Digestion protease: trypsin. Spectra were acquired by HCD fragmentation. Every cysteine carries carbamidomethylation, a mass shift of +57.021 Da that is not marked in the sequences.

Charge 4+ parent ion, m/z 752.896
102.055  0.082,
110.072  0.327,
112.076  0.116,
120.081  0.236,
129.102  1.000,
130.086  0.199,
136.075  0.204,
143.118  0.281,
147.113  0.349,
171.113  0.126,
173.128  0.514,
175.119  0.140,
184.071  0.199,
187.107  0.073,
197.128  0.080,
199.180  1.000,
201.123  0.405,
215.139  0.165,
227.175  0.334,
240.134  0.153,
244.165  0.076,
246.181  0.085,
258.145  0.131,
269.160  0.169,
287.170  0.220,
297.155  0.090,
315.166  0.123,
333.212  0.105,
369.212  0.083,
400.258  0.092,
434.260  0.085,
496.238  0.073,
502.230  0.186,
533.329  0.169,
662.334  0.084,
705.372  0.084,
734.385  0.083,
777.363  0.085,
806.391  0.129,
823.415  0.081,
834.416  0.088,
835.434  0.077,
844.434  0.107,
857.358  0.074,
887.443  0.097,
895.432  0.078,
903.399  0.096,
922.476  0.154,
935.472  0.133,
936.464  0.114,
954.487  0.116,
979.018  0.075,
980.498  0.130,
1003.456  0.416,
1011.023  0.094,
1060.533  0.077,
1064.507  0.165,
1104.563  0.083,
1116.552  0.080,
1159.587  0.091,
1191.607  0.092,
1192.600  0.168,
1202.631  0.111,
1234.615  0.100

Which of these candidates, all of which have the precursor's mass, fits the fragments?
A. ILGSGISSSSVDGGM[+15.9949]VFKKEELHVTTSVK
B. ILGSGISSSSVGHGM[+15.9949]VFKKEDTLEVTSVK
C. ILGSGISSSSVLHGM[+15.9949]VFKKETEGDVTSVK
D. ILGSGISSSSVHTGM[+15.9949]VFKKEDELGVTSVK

C.

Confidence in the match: 99%
Marked peaks:
- 102.06: Imm-E
- 110.07: Imm-H
- 120.08: Imm-F
- 129.10: y_1-18
- 130.09: y_1-17
- 147.11: y_1
- 199.18: a_2
- 227.18: b_2
- 240.13: int LGS-18
- 246.18: y_2
- 258.15: int LGS
- 315.17: int LGSG
- 333.21: y_3
- 434.26: y_4
- 533.33: y_5
- 705.37: y_7
- 734.39: y_13(2+)
- 823.42: y_23(3+)
- 834.42: y_8
- 922.48: y_17-64(2+)
- 935.47: y_9
- 954.49: y_17(2+)
- 979.02: y_18-64(2+)
- 1011.02: y_18(2+)
- 1064.51: y_10
- 1192.60: y_11
- 1234.62: y_23(2+)